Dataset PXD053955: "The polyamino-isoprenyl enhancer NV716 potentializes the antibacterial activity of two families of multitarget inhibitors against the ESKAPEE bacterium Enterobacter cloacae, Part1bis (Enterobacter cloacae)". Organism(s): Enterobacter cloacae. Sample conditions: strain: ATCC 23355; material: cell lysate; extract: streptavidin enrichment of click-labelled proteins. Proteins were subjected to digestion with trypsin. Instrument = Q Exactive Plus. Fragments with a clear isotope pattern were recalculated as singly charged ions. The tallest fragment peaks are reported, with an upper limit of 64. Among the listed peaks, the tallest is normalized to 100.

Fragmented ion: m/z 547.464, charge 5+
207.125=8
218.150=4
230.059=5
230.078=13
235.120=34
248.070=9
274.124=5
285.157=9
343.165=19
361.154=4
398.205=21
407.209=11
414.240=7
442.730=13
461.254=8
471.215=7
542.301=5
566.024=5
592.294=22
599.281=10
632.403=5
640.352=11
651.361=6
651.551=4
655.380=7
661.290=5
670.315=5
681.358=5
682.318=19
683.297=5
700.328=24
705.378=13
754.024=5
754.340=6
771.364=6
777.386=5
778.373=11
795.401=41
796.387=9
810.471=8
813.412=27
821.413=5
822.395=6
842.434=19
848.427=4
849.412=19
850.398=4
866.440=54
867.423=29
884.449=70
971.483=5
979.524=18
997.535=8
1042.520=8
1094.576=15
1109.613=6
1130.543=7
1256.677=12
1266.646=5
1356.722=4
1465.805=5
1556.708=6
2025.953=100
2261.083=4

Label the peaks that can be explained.
m/z 218.150: y_2
m/z 461.254: y_4
m/z 592.294: y_5
m/z 705.378: y_6
m/z 842.434: y_7
m/z 971.483: y_8
m/z 1042.520: y_9
m/z 771.364: y_13^2+
m/z 2025.953: y_17
m/z 1130.543: y_19^2+
m/z 754.024: y_19^3+
m/z 274.124: b_2
m/z 361.154: b_3
m/z 1266.646: y_11-NH3

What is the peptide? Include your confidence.
IC[Carbamidomethyl]SIPHPSYHEEQLAEHIMGWAK
Chance of being right: 99%

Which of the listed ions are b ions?
b2 and b3.

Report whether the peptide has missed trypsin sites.
Count: 0.

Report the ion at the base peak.
Peak m/z 2025.953 -> y_17: the last 17 residues (PSYHEEQLAEHIMGWAK), charge 1+.

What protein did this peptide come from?
Cytosol non-specific dipeptidase (WP5S18C02_10140, A0A6S5JR56), residues 19 to 41; number of other genes with the same peptide: 7.